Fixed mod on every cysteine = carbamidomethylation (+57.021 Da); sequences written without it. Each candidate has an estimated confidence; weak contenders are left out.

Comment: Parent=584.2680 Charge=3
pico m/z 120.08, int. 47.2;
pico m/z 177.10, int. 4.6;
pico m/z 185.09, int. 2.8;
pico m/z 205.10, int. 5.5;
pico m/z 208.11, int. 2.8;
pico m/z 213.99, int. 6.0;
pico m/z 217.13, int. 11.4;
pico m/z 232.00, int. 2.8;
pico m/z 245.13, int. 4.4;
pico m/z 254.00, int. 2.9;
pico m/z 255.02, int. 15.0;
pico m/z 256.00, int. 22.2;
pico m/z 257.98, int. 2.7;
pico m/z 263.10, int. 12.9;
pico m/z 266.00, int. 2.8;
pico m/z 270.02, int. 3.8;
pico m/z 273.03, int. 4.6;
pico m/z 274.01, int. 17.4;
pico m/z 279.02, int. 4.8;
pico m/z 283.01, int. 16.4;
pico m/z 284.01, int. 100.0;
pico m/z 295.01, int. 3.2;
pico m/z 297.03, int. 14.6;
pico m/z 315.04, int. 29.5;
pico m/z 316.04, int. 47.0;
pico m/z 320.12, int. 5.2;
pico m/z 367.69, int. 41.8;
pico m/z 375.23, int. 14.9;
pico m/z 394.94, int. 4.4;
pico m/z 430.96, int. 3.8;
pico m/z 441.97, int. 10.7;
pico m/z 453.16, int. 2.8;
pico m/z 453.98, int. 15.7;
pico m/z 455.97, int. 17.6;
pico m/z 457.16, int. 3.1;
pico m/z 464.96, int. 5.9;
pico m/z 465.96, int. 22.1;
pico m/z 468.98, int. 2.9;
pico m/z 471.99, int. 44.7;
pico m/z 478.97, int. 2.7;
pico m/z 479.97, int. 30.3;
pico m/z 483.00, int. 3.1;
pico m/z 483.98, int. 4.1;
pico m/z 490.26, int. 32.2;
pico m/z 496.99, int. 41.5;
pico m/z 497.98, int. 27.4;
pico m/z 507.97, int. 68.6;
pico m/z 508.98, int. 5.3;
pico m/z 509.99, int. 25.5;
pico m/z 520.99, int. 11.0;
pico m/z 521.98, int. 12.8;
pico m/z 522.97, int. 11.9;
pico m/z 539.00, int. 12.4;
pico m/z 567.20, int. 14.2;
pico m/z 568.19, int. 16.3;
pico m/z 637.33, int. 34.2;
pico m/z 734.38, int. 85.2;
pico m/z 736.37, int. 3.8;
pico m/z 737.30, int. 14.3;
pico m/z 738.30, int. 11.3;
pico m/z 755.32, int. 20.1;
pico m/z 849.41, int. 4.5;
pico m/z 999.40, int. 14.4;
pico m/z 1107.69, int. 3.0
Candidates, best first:
* QPEDDLGFDPFDVTR, probability 0.90
Mass error: -1.4 ppm
From protein: CCR4-NOT transcription complex subunit 4 (CNOT4, O95628)
Protein positions: 398-412
Precursor neutral mass: 1749.782 Da
Order not shown by the fragments: Q1-G7, V13-R15
Ion assignments:
| m/z | ion |
|---|---|
| 734.38 | y6+ |
| 120.08 | immonium F |
| 367.69 | y6++ |
| 637.33 | y5+ |
| 490.26 | y4+ |
| 755.32 | b7+ |
| 568.19 | b5-NH3+ |
| 375.23 | y3+ |
| 999.40 | b9-H2O+ |
| 737.30 | b7-H2O+ |
| 567.20 | b5-H2O+ |
| 738.30 | b7-NH3+ |
| 320.12 | int(GFD) |
| 849.41 | y7+ |
| 457.16 | int(PEDD) |
| 453.16 | b4-NH3+ |
| 208.11 | b2-H2O+ |

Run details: The sample was sourced from Homo sapiens. Digest: trypsin. The method of fragmentation was HCD.